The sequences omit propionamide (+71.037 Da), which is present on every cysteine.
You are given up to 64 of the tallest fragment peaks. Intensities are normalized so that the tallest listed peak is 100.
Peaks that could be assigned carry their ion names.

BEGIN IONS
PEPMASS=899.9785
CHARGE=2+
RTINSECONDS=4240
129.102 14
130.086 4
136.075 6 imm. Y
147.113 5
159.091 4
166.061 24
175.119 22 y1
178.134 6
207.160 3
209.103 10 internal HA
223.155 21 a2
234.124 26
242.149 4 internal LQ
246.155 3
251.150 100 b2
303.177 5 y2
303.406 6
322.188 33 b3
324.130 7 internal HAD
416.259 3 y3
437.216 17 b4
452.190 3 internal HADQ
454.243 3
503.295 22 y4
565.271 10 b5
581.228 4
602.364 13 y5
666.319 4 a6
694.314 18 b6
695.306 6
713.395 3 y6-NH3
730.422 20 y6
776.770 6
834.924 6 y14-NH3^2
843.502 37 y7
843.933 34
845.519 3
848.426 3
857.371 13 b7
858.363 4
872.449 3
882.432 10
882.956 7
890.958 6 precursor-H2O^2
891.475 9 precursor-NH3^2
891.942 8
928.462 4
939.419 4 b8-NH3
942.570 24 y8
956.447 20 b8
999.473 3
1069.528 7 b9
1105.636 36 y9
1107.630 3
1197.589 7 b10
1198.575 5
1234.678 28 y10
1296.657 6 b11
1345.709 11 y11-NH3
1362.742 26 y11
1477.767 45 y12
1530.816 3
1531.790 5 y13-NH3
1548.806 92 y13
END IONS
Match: LHADQEYVLQVSLQR (prob. 99%)
Molecular formula: C79H127N23O25
Precursor error: +2.8 ppm
Share of listed intensity explained: 78%
Protein match: Activating signal cointegrator 1 complex subunit 3 (ASCC3, Q8N3C0)
Location: 2074-2088
Taxon: Homo sapiens

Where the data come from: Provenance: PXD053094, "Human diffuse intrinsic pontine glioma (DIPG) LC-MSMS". Sample from Homo sapiens. Conditions of this sample: material: anti-Flag immunoprecipitate from whole-cell lysate; extract: Flag affinity pull-down, SDS-PAGE gel bands. Enzymatic digestion was performed using trypsin. The instrument in this experiment was Q Exactive HF; ions were fragmented by HCD.